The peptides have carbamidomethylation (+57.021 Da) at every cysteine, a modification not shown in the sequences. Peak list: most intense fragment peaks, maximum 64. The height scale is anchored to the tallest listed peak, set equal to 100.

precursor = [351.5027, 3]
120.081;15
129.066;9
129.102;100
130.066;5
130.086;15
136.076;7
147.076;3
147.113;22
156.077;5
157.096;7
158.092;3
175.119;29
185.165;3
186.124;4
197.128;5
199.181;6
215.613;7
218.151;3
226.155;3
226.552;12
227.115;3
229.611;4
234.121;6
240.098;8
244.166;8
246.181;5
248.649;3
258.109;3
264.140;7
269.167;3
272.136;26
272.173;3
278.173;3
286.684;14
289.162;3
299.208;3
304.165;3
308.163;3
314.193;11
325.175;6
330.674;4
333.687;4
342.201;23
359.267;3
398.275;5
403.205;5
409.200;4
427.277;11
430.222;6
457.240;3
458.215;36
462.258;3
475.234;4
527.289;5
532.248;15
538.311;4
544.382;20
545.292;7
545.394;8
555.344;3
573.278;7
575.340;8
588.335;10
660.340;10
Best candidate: MNFKENNR
Probability: 0.99
Also possible: nothing close
Formula: C43H69N15O14S
Precursor mass error: -0.6 ppm
Matched intensity: 18%
Source protein: Enoyl-(Acyl-carrier-protein) reductase II (Ferpe_0889, H9UBV8)
Protein's organism: Fervidobacterium pennivorans
Neutral mass: 1051.486 Da
Labelled peaks:
- 175.12: y(1)+
- 289.16: y(2)+
- 403.21: y(3)+
- 532.25: y(4)+
- 660.34: y(5)+
- 330.67: y(5)++
- 158.09: y(1)-NH3+
- 272.14: y(2)-NH3+
- 120.08: Imm-F

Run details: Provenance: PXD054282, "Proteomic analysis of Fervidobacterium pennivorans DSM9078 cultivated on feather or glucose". Material from Fervidobacterium pennivorans DSM 9078 was analysed. Sample conditions: strain: DSM 9078; genome: CP003260. Protease for the digest: trypsin. Analysis was carried out on Orbitrap Exploris 480.